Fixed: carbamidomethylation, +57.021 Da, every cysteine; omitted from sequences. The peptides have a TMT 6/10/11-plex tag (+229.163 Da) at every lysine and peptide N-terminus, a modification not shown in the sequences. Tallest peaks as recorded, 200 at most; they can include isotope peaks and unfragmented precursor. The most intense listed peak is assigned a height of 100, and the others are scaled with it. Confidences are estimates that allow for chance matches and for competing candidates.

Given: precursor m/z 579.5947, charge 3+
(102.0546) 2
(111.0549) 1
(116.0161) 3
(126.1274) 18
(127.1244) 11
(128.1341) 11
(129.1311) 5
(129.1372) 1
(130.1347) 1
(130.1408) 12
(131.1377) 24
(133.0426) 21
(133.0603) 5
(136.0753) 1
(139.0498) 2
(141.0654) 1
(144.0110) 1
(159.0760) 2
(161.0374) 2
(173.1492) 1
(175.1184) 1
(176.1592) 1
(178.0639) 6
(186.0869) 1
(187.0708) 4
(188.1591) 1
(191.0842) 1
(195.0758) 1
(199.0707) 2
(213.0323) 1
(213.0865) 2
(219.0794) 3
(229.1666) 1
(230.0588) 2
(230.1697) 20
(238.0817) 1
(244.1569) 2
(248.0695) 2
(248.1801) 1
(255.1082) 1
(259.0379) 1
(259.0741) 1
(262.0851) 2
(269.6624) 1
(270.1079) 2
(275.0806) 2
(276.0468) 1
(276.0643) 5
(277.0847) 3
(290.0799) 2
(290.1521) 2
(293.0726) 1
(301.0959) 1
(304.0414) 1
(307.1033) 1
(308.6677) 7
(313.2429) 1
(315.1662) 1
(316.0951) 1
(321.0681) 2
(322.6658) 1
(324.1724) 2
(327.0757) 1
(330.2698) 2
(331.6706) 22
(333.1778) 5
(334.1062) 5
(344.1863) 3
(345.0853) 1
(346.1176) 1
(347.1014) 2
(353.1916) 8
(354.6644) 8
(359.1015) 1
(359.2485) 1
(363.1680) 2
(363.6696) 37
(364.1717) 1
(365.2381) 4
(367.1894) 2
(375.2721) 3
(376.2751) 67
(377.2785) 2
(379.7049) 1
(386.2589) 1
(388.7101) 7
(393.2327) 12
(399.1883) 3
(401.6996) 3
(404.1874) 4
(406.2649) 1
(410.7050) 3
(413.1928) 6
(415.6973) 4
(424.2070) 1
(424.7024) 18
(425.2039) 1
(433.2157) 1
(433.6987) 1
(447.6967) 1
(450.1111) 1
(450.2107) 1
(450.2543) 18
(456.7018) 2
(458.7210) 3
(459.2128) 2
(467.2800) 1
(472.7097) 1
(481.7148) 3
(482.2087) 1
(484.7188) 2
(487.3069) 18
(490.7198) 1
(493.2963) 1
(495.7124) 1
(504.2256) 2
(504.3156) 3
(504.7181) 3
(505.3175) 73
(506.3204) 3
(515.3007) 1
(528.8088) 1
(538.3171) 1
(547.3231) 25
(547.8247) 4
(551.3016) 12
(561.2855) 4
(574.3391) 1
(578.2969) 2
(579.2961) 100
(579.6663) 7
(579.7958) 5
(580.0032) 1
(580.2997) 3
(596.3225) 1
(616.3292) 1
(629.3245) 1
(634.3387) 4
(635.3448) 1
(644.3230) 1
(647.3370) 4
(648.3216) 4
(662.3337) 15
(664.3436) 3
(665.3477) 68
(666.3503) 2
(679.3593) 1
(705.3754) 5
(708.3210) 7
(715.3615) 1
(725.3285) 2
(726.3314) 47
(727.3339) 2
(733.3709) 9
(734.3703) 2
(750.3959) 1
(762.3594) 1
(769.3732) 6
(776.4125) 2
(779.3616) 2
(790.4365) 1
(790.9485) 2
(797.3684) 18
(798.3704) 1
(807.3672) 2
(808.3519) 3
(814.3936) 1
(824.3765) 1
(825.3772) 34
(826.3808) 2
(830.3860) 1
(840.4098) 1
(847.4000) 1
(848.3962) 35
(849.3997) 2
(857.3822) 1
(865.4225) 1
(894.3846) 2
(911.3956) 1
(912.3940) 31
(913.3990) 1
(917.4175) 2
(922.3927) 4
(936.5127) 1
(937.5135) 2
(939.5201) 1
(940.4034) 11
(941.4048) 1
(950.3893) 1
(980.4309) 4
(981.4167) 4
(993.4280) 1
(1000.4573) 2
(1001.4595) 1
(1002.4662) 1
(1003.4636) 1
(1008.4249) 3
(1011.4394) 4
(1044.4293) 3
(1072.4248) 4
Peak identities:
376.28 y1 +K
505.32 y2 +E
665.35 y3 +C
333.18 y3²⁺
825.38 y4 +C
413.19 y4²⁺
940.40 y5 +D
1011.44 y6 +A
393.23 b1 +Y
450.25 b2 +G
726.33 b4 +EM(ox)
797.37 b5 +A
912.39 b6 +D
1072.42 b7 +C
359.25 y1-NH3
487.31 y2-H2O
244.16 y2-H2O²⁺
647.34 y3-H2O
648.32 y3-NH3
324.17 y3-H2O²⁺
807.37 y4-H2O
808.35 y4-NH3
404.19 y4-H2O²⁺
922.39 y5-H2O
993.43 y6-H2O
561.29 b3-H2O
662.33 b4-CH4SO
708.32 b4-H2O
733.37 b5-CH4SO
779.36 b5-H2O
848.40 b6-CH4SO
894.38 b6-H2O
1008.42 b7-CH4SO
365.24 a1
551.30 a3
769.37 a5
1044.43 a7
159.08 int. GE-CO
187.07 int. GE
191.08 int. M(ox)A-CO
219.08 int. M(ox)A
248.07 int. DC-CO
259.07 int. EM(ox)-H2O
262.09 int. CE-CO
276.06 int. DC
277.08 int. EM(ox)
290.08 int. CE
293.07 int. CC-CO
316.10 int. GEM(ox)-H2O
321.07 int. CC
334.11 int. GEM(ox)
347.10 int. ADC
450.11 int. CCE
102.05 E immonium
133.04 C(cam) immonium
136.08 Y immonium
230.17 tag ion
126.13 reporter ion
127.12 reporter ion
128.13 reporter ion
129.13 reporter ion
129.14 reporter ion
130.13 reporter ion
130.14 reporter ion
131.14 reporter ion
377.28 y1+i
506.32 y2+i
666.35 y3+i
727.33 b4+i
734.37 b5-CH4SO+i
798.37 b5+i
826.38 y4+i
849.40 b6-CH4SO+i
913.40 b6+i
941.40 y5+i
Sequences that fit:
1. YGEM(ox)ADCCEK [near certain]
Elemental formula: C65[13C]8H115N15[15N]2O25S3
Error: +0.1 ppm
Explained intensity: 63%

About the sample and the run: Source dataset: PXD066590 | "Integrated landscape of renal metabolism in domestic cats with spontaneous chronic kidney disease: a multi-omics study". Sample from Felis catus. Recorded for this sample: material: kidney cortex. The proteins had been digested by trypsin. MS/MS acquired on Orbitrap Fusion Lumos.